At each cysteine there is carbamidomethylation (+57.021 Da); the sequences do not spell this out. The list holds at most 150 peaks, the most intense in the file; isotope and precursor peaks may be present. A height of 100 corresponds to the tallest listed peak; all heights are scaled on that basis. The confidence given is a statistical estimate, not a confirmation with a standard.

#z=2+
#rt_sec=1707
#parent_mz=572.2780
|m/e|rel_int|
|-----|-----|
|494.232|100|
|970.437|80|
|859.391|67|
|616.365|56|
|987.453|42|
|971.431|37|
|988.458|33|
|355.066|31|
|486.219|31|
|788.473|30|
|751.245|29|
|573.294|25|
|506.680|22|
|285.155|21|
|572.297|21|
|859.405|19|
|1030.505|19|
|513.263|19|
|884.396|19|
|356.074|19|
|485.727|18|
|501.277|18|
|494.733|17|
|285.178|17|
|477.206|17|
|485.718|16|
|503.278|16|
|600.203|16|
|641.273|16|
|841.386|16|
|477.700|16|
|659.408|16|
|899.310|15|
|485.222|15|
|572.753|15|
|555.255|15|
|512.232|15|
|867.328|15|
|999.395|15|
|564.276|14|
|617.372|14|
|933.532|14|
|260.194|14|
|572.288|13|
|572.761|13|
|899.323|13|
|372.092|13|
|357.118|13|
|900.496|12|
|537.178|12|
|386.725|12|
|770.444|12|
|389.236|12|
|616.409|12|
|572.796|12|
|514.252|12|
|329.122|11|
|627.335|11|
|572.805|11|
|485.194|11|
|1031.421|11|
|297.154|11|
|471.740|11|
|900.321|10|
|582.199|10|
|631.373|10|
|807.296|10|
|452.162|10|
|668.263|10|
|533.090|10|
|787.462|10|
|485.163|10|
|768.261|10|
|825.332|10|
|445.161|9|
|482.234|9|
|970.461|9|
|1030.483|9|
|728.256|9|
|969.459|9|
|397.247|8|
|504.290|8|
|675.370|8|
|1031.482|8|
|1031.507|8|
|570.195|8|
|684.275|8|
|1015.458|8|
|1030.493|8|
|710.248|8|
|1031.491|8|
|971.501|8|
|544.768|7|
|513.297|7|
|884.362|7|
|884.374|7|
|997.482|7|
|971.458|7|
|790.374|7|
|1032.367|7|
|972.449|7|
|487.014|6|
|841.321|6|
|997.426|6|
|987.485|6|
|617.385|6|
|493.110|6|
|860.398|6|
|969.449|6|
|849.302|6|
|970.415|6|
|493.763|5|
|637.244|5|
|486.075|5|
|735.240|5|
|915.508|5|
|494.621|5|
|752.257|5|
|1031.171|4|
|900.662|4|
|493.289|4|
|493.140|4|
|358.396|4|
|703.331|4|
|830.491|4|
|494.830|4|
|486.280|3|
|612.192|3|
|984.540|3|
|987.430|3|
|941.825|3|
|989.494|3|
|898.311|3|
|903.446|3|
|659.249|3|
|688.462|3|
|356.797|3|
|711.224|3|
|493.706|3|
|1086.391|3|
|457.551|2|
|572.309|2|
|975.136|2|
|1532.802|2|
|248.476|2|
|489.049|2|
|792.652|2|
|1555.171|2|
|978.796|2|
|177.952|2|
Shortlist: {"GVQY(ph)LNEIK": "very strong, 99%"}
Error: +3.6 ppm; Intensity explained: 33%; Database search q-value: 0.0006; Protein match: Elongation factor 2 (EEF2, P13639); Protein positions: 668-676; Organism: Homo sapiens
Fragment ions: 260.194 is y2 +IK, 389.236 is y3 +E, 503.278 is y4 +N, 616.365 is y5 +L, 859.391 is y6 +Y(ph), 987.453 is y7 +Q, 494.232 is y7++, 285.155 is b3 +GVQ, 641.273 is b5 +Y(ph)L, 884.362 is b7 +NE, 997.426 is b8 +I, 841.386 is y6-H2O, 969.449 is y7-H2O, 970.437 is y7-NH3, 485.222 is y7-H2O++, 485.718 is y7-NH3++, 867.328 is b7-NH3, 600.203 is internal Y(ph)LNE, 485.727 is y7-H2O++ iso1, 494.733 is y7++ iso1, 617.372 is y5 iso1, 860.398 is y6 iso1, 988.458 is y7 iso1

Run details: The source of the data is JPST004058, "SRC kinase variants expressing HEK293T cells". The analysed material came from Homo sapiens. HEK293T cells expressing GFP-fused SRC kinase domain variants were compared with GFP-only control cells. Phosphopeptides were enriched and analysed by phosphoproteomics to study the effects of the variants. The sample: strain: HEK293T; material: cell lysate; extract: TiO2 phosphopeptide enrichment. Proteins were cut into peptides with trypsin.